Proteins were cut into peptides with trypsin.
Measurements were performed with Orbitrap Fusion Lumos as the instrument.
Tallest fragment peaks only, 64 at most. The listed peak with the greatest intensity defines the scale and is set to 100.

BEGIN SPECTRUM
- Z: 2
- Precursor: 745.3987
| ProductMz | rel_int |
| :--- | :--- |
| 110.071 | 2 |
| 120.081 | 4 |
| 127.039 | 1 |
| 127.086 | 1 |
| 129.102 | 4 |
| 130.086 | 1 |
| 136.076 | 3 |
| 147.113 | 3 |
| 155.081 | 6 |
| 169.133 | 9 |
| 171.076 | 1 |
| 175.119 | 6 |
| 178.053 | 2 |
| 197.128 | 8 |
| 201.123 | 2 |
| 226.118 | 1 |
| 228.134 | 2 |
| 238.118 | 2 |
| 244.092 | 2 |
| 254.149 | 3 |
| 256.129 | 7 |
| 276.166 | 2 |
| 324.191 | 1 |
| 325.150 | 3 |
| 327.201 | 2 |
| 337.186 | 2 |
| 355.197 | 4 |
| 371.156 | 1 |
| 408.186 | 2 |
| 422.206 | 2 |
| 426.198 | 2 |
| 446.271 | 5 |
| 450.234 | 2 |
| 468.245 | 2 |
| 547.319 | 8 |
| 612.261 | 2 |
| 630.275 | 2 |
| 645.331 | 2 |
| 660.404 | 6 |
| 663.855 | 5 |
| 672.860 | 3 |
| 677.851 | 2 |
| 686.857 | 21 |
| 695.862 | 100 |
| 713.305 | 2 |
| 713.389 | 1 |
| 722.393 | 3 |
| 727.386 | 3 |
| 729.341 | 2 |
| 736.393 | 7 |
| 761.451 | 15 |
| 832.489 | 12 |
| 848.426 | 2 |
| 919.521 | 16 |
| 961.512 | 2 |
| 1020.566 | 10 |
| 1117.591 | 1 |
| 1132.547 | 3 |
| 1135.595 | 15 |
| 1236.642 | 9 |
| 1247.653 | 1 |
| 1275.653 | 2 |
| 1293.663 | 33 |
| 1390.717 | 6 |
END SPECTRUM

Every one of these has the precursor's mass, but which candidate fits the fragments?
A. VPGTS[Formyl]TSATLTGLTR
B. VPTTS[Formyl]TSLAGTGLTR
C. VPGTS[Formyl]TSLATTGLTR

Answer: A
Count the b and y ions that match: 18 for A, 8 for B and 15 for C.

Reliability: 90%
Fragment matches: 695.862 -> y14++ | 1293.663 -> y13 | 686.857 -> y14-H2O++ | 919.521 -> y9 | 761.451 -> y7 | 1135.595 -> y11 | 832.489 -> y8 | 1020.566 -> y10 | 169.133 -> a2 | 1236.642 -> y12 | 547.319 -> y5 | 197.128 -> b2 | 736.393 -> precursor-H2O++ | 256.129 -> internal PGT | 660.404 -> y6 | 155.081 -> internal PG | 175.119 -> y1 | 1390.717 -> y14 | 446.271 -> y4 | 355.197 -> b4 | 254.149 -> b3 | 276.166 -> y2 | 327.201 -> a4 | 1275.653 -> y13-H2O | 238.118 -> internal PGT-H2O | 337.186 -> b4-H2O | 729.341 -> b8 | 1117.591 -> y11-H2O | 371.156 -> internal PGTS[Formyl] | 127.086 -> internal PG-CO